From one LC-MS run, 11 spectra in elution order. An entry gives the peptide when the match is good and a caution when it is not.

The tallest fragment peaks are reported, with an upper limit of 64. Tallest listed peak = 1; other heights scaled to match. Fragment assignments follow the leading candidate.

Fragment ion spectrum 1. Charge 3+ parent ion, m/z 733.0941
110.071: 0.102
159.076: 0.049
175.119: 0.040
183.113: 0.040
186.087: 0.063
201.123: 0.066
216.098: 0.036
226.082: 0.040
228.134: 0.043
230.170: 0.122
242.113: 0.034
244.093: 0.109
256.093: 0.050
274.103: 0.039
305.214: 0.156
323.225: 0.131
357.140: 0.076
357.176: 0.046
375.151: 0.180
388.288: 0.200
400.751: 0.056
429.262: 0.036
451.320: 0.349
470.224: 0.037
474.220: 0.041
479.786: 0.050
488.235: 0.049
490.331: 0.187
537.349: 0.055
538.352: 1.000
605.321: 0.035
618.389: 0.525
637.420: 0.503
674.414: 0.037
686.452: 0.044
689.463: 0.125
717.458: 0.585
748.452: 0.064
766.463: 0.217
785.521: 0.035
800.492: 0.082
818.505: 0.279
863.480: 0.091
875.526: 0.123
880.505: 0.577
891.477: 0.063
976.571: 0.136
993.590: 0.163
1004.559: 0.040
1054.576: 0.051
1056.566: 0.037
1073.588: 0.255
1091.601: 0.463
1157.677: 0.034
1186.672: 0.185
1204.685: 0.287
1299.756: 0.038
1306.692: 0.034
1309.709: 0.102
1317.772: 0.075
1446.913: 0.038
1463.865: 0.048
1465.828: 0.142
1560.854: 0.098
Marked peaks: y1+ at 451.32, y2+ at 538.35, y3+ at 637.42, y4+ at 766.46, y5+ at 880.51, y6+ at 993.59, b2+ at 490.33, b3+ at 618.39, b4+ at 717.46, b5+ at 818.51, b6+ at 875.53, b7+ at 976.57, b8+ at 1091.60, b9+ at 1204.69, b10+ at 1317.77, b12+ at 1560.85, y4-H2O+ at 748.45, y5-NH3+ at 863.48, b5-H2O+ at 800.49, b5-H2O++ at 400.75, b6-H2O++ at 429.26, b7-H2O++ at 479.79, b8-H2O+ at 1073.59, b9-H2O+ at 1186.67, b10-H2O+ at 1299.76, a4+ at 689.46, TG internal at 159.08, VT-H2O internal at 183.11, GQ internal at 186.09, VT internal at 201.12, NE-CO internal at 216.10, NE-H2O internal at 226.08, QV internal at 228.13, NE internal at 244.09, GTD-H2O internal at 256.09, GTD internal at 274.10, INE internal at 357.18, TGTD internal at 375.15, intact tag at 305.21
What it could be:
  K(+304.21)GQVTGTDLINEVSK(+304.21) 99%
Molecular formula: C83[13C]14H167N21[15N]4O31

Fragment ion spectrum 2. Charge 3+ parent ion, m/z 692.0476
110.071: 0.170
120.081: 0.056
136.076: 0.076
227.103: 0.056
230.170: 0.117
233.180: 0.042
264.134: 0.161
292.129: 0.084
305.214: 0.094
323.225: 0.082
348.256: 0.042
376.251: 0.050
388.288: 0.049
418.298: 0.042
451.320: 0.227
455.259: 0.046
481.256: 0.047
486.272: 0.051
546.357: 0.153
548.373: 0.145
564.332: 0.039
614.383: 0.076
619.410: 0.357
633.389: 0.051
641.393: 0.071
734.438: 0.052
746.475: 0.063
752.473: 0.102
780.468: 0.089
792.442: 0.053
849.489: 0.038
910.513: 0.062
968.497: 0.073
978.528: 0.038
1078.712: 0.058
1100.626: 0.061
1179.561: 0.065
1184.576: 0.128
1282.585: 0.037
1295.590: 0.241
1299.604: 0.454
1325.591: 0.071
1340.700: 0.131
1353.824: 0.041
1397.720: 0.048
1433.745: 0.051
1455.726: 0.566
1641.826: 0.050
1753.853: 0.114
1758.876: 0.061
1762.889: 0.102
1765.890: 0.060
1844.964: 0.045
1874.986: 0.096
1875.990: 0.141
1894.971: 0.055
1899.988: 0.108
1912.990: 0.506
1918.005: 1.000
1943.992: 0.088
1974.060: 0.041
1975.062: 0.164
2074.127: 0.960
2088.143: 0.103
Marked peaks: y1+ at 451.32, y3+ at 619.41, y4+ at 734.44, y6+ at 968.50, y10+ at 1397.72, b1+ at 376.25, b3+ at 564.33, b10+ at 1340.70, b11+ at 1455.73, a1+ at 348.26, parent+ at 2074.13, intact tag at 305.21
What it could be:
  (+304.21)-ATSISTQLPDDPAK(+304.21) and a sodium ion in place of a proton (+21.982 Da), position not fixed by the fragments 90%

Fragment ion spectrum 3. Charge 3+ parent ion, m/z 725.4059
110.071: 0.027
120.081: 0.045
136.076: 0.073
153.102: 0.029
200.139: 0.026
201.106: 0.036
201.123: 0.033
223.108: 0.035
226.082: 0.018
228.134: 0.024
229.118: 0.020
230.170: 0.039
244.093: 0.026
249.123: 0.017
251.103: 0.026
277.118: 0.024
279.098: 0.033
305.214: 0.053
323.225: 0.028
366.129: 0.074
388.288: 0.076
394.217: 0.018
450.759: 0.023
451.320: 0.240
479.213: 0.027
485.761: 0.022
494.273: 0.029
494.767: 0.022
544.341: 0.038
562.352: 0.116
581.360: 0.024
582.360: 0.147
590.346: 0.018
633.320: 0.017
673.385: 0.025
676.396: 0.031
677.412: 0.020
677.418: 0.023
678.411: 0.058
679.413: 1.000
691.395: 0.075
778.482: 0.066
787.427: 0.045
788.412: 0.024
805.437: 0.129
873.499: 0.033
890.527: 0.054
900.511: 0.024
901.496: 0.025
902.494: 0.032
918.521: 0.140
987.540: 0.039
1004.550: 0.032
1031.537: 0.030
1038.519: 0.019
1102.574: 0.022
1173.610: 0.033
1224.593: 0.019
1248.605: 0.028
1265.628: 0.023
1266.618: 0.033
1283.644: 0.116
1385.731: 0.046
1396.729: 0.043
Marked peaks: y1+ at 451.32, y2+ at 582.36, y3+ at 679.41, y4+ at 778.48, b2+ at 562.35, b3+ at 691.40, b4+ at 805.44, b5+ at 918.52, b8+ at 1283.64, b9+ at 1396.73, b2-H2O+ at 544.34, b3-H2O+ at 673.39, b4-H2O+ at 787.43, b4-NH3+ at 788.41, b4-H2O++ at 394.22, b5-H2O+ at 900.51, b5-NH3+ at 901.50, b5-H2O++ at 450.76, b6-H2O+ at 987.54, b6-H2O++ at 494.27, b6-NH3++ at 494.77, b8-H2O+ at 1265.63, b8-NH3+ at 1266.62, b8-H2O++ at 633.32, a5+ at 890.53, NL-CO internal at 200.14, LS internal at 201.12, SY-CO internal at 223.11, EN-H2O internal at 226.08, NL internal at 228.13, DL internal at 229.12, EN internal at 244.09, SY internal at 251.10, YD internal at 279.10, SYD internal at 366.13, LSYD internal at 479.21, K(+304.21)EN internal at 676.40, imm(Y) at 136.08, intact tag at 305.21
What it could be:
  EK(+304.21)ENLSYDLVPMK(+304.21) 99%
Molecular formula: C85[13C]14H162N18[15N]4O29S

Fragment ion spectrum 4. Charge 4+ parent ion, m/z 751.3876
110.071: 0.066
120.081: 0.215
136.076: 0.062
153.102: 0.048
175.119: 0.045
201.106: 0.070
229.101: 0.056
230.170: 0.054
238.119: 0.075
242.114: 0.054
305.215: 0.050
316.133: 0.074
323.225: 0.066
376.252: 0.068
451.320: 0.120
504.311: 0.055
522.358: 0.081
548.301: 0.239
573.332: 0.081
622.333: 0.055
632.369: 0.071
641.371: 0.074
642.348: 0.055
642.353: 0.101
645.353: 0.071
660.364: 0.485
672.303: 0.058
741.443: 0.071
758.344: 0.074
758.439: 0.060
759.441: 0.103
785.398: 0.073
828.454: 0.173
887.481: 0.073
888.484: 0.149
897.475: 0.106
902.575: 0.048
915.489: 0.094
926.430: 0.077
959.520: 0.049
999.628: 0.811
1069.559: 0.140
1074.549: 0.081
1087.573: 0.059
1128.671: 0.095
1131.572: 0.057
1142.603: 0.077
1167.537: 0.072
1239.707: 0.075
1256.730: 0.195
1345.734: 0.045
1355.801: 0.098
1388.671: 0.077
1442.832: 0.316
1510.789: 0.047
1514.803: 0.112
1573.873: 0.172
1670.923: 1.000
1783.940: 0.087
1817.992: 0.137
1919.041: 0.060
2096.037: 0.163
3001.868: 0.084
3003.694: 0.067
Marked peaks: y1+ at 175.12, y5+ at 902.58, y6+ at 999.63, y7+ at 1128.67, y8+ at 1256.73, y9+ at 1355.80, y10+ at 1442.83, y11+ at 1573.87, y12+ at 1670.92, y13+ at 1817.99, y14+ at 1919.04, b1+ at 376.25, b2+ at 504.31, b4+ at 758.34, b6+ at 926.43, y8-NH3+ at 1239.71, b3-H3PO4+ at 573.33, b4-H3PO4+ at 660.36, b6-H3PO4+ at 828.45, b7-H3PO4+ at 915.49, b9-H3PO4+ at 1087.57, b9-H2O+ at 1167.54, PM-CO internal at 201.11, PM internal at 229.10, PMS internal at 316.13, PMSVQE internal at 672.30, imm(F) at 120.08, intact tag at 305.22
What it could be:
  (+304.21)-AQS(+79.97)SPASATFPMSVQEPPTK(+304.21)PR 55%
  (+304.21)-AQSS(+79.97)PASATFPMSVQEPPTK(+304.21)PR 40%
Localization is not certain.

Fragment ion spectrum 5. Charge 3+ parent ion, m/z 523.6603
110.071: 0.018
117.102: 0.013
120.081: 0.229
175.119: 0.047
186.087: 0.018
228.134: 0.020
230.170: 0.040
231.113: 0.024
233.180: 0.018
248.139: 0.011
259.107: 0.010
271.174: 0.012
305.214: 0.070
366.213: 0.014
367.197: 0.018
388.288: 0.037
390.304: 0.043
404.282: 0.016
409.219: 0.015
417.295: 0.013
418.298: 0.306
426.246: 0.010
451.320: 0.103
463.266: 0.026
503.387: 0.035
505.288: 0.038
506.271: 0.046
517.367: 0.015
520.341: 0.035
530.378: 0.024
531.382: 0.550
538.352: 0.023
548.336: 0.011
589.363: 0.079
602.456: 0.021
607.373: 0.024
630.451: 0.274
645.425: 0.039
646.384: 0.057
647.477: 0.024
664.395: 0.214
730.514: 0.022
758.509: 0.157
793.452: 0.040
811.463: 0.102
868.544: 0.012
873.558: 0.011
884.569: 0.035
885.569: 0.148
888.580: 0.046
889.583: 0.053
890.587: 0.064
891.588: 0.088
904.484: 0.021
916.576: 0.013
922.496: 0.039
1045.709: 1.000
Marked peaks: y1+ at 451.32, y2+ at 538.35, y3+ at 607.37, y4+ at 664.40, y5+ at 811.46, b1+ at 418.30, b2+ at 531.38, b3+ at 630.45, b4+ at 758.51, y2-H2O+ at 520.34, y3-H2O+ at 589.36, y4-H2O+ at 646.38, y5-H2O+ at 793.45, y6-NH3+ at 922.50, a1+ at 390.30, a2+ at 503.39, a3+ at 602.46, a4+ at 730.51, VQ internal at 228.13, imm(F) at 120.08, intact tag at 305.21
What it could be:
  (+304.21)-LIVQFGS(-18.01)SK(+304.21) 80%
  (+304.21)-LIVQFGSS(-18.01)K(+304.21) 10%
Localization is not certain.

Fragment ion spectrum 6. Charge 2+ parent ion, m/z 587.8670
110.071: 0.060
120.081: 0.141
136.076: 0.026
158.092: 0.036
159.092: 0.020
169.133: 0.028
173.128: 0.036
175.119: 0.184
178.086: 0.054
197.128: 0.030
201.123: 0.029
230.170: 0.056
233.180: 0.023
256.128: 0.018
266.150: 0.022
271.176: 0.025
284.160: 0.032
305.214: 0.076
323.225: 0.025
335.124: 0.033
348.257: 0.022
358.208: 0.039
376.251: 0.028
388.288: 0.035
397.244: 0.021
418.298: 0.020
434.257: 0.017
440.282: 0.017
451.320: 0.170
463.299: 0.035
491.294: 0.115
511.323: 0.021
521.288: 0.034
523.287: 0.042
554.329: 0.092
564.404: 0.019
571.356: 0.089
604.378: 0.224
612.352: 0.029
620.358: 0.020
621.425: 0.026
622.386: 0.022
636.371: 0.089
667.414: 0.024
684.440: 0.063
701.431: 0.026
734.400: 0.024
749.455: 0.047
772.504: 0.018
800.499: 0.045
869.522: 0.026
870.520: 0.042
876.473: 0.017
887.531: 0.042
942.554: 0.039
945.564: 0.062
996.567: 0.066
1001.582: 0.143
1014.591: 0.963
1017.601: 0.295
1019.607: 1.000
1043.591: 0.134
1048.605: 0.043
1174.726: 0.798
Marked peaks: y1+ at 175.12, y5+ at 571.36, y6+ at 684.44, b1+ at 491.29, b2+ at 604.38, b3+ at 701.43, b4+ at 800.50, b5+ at 887.53, y1-NH3+ at 158.09, y2-NH3+ at 271.18, y3-NH3+ at 358.21, y5-NH3+ at 554.33, y6-NH3+ at 667.41, b5-H2O+ at 869.52, a1+ at 463.30, a4+ at 772.50, parent+ at 1174.73, imm(W) at 159.09, intact tag at 305.21
What it could be:
  (+304.21)-WLPVSLR 90%
  (+304.21)-WIPVSLR 10%
The I/L forms fit the peaks equally well.
Molecular formula: C50[13C]7H92N12[15N]2O12

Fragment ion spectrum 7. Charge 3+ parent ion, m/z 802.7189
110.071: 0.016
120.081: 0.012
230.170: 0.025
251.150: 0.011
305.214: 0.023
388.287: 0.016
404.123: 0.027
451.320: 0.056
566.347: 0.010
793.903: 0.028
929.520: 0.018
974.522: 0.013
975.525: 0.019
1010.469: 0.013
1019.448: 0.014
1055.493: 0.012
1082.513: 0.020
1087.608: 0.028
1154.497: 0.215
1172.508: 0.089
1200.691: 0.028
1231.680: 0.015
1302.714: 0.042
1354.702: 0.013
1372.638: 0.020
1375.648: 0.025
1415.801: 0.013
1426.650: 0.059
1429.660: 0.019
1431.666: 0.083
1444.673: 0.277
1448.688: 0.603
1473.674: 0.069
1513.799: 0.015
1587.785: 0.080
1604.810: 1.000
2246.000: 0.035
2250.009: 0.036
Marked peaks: y1+ at 451.32, b5+ at 1019.45, imm(F) at 120.08, intact tag at 305.21
What it could be:
  (+304.21)-C(+57.02)YFEDVTSTDTYFK(+304.21) with a sodium ion in place of a proton (+21.982 Da); the site is not settled 40%

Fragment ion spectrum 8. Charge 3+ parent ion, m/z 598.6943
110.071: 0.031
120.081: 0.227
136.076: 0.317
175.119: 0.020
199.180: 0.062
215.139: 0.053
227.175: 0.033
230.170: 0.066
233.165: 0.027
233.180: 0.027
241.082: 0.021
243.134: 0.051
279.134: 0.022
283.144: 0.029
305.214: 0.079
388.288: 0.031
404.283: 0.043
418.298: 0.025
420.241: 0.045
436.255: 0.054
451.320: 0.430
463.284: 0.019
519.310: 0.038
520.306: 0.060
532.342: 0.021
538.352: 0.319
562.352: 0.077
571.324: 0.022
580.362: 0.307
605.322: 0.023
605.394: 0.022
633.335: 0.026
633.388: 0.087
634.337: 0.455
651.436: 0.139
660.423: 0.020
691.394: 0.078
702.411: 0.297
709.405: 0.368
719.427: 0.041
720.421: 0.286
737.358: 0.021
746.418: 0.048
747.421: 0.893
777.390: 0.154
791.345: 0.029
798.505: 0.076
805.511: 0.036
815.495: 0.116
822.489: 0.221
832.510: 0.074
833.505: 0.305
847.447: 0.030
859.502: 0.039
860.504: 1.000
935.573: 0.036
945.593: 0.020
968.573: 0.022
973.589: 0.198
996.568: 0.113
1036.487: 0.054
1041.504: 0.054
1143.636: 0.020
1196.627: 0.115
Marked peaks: y1+ at 451.32, y2+ at 538.35, y3+ at 651.44, y4+ at 798.51, b2+ at 463.28, b3+ at 520.31, b4+ at 633.39, b5+ at 720.42, b6+ at 833.51, b7+ at 996.57, b8+ at 1143.64, b5-H2O+ at 702.41, b6-H2O+ at 815.50, a4+ at 605.39, a6+ at 805.51, a7+ at 968.57, imm(F) at 120.08, imm(Y) at 136.08, intact tag at 305.21
What it could be:
  (+304.21)-GTGLSLYFLSK(+304.21) 99%
Molecular formula: C72[13C]14H138N14[15N]4O22

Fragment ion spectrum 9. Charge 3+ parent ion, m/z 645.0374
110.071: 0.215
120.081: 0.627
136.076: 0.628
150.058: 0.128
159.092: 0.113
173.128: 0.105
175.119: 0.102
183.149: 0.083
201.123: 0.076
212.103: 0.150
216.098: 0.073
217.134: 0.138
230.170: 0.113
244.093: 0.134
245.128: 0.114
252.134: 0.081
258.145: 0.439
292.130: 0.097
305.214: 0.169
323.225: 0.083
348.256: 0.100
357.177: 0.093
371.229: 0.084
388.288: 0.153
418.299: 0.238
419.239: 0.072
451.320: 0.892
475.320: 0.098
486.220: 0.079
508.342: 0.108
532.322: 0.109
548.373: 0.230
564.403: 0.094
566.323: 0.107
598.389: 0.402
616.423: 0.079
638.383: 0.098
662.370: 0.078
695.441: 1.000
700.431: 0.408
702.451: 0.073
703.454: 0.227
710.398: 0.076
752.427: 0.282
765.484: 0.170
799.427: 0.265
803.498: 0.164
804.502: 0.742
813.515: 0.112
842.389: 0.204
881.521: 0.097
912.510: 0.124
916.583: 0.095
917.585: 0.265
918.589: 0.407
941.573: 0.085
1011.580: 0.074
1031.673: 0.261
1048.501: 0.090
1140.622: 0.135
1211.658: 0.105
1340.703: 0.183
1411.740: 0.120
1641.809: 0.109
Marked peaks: y1+ at 451.32, y2+ at 598.39, y3+ at 695.44, b2+ at 244.09, b3+ at 357.18, b4+ at 486.22, b7+ at 842.39, a2+ at 216.10, imm(F) at 120.08, intact tag at 305.21
What it could be:
  NELELNEVALLPFK(+304.21) 99%
Molecular formula: C83[13C]7H146N18[15N]2O26

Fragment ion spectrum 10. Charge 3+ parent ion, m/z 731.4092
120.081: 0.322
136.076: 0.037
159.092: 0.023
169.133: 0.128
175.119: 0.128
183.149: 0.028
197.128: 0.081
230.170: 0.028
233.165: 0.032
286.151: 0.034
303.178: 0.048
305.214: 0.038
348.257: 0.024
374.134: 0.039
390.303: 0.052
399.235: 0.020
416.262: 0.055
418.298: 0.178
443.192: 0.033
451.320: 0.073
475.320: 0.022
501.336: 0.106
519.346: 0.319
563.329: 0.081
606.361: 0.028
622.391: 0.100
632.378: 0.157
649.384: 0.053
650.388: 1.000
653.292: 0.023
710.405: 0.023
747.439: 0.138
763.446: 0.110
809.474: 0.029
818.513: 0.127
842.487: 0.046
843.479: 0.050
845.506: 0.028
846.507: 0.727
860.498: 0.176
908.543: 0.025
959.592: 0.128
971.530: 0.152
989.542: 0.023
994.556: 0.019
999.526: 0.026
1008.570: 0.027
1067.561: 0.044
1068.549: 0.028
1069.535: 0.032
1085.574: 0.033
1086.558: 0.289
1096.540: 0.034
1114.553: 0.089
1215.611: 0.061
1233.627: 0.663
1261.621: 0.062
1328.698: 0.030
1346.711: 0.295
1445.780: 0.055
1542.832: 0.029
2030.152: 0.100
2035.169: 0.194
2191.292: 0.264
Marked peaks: y1+ at 175.12, y2+ at 303.18, y3+ at 416.26, y4+ at 563.33, y6+ at 763.45, y7+ at 860.50, y8+ at 989.54, y9+ at 1086.56, y10+ at 1233.63, y11+ at 1346.71, y12+ at 1445.78, b1+ at 418.30, b2+ at 519.35, b3+ at 650.39, b4+ at 747.44, b5+ at 846.51, b6+ at 959.59, y2-NH3+ at 286.15, y3-NH3+ at 399.24, y7-H2O+ at 842.49, y7-NH3+ at 843.48, y8-H2O+ at 971.53, y9-H2O+ at 1068.55, y9-NH3+ at 1069.54, y10-H2O+ at 1215.61, y11-H2O+ at 1328.70, b2-H2O+ at 501.34, b3-H2O+ at 632.38, a1+ at 390.30, a3+ at 622.39, a5+ at 818.51, PV-CO internal at 169.13, PV internal at 197.13, FN(-17.03)E internal at 374.13, imm(F) at 120.08, intact tag at 305.21
What it could be:
  (+304.21)-ITMPVIFN(-17.03)EPLSFLQR 75%

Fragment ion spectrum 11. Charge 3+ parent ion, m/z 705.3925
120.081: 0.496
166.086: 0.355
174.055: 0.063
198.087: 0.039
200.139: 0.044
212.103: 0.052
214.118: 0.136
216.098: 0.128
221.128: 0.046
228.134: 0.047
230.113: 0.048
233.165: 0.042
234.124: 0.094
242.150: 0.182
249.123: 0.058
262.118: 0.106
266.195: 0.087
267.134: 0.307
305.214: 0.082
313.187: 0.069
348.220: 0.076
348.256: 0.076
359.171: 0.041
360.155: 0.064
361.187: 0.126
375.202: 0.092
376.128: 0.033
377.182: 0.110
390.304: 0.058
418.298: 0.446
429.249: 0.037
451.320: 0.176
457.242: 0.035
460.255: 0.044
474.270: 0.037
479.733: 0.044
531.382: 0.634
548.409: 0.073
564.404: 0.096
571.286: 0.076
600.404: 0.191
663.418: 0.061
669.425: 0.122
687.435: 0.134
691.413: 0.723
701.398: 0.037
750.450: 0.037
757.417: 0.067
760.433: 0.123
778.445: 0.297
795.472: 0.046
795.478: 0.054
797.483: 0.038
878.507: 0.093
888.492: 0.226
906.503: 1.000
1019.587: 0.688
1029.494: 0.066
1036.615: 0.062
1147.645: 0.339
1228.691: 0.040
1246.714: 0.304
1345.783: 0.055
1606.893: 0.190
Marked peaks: y1+ at 166.09, y2+ at 267.13, b1+ at 418.30, b2+ at 531.38, b3+ at 691.41, b4+ at 778.45, b5+ at 906.50, b6+ at 1019.59, b7+ at 1147.65, b8+ at 1246.71, b9+ at 1345.78, b11+ at 1606.89, y2-H2O+ at 249.12, y3-H2O+ at 377.18, b4-H2O+ at 760.43, b5-H2O+ at 888.49, a1+ at 390.30, a3+ at 663.42, a4+ at 750.45, a5+ at 878.51, SQ-H2O internal at 198.09, QV-CO internal at 200.14, QT-H2O internal at 212.10, VN internal at 214.12, SQ internal at 216.10, QV internal at 228.13, QT internal at 230.11, NF-CO internal at 234.12, QL internal at 242.15, NF internal at 262.12, VVN internal at 313.19, VNF internal at 361.19, NFL internal at 375.20, C(+57.02)SQ internal at 376.13, SQLQ internal at 457.24, VVNF internal at 460.26, VNFL internal at 474.27, imm(F) at 120.08, intact tag at 305.21
What it could be:
  (+304.21)-LLC(+57.02)SQLQVVNFLQTF 99%
Molecular formula: C91[13C]7H157N21[15N]2O26S

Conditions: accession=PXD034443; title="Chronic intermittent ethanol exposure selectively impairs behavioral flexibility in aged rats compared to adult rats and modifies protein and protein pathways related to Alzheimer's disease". Origin (species): Rattus norvegicus. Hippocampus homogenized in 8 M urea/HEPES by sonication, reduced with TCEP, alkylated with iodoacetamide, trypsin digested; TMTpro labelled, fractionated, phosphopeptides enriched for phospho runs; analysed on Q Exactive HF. Protein cleavage by trypsin. Instrument of acquisition: Q Exactive HF.